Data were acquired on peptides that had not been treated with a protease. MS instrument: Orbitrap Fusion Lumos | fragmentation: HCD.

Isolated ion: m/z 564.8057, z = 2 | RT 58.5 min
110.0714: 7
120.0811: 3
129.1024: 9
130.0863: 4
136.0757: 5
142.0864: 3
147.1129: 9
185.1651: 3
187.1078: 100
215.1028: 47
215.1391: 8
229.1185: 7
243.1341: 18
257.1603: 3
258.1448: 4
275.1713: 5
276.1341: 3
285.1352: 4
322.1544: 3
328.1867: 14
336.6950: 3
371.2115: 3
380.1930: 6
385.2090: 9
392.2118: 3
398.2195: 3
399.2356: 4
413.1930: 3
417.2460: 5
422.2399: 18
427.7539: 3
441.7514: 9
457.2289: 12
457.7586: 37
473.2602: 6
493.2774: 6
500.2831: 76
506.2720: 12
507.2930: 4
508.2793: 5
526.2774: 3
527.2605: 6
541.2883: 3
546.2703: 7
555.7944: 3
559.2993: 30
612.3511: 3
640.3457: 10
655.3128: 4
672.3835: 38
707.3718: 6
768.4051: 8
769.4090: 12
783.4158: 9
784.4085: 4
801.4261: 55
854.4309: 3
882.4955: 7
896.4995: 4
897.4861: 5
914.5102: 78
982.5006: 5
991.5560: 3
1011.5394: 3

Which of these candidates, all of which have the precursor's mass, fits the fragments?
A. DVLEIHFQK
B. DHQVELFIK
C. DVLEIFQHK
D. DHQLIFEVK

DVLEIHFQK, candidate A.

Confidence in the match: 99%
Peaks accounted for: {"Imm-H": 110.0714, "Imm-F": 120.0811, "y1-H2O+": 129.1024, "y1-NH3+": 130.0863, "y1+": 147.1129, "a2+": 187.1078, "b2+": 215.1028, "int(LE-CO)": 215.1391, "int(LE)": 243.1341, "y2-H2O+": 257.1603, "y2-NH3+": 258.1448, "y2+": 275.1713, "int(FQ)": 276.1341, "int(HF)": 285.1352, "b3+": 328.1867, "y5++": 336.6950, "int(EIH)": 380.1930, "y6-H2O++": 392.2118, "int(IHF)": 398.2195, "int(HFQ)": 413.1930, "y3+": 422.2399, "b4+": 457.2289, "y7++": 457.7586, "int(LEIH)": 493.2774, "y8++": 507.2930, "int(IHFQ)": 526.2774, "int(EIHF)": 527.2605, "y4-H2O+": 541.2883, "y4+": 559.2993, "y5+": 672.3835, "b6+": 707.3718, "y6-H2O+": 783.4158, "y6+": 801.4261, "y7-H2O+": 896.4995, "y7-NH3+": 897.4861, "y7+": 914.5102, "b8+": 982.5006}
Another precursor seems to contribute: HQRTFVLEV, 2+, precursor 564.81. Ions: b6+ 769.4090, b7+ 882.4955, y8+ 991.5560, b8+ 1011.5394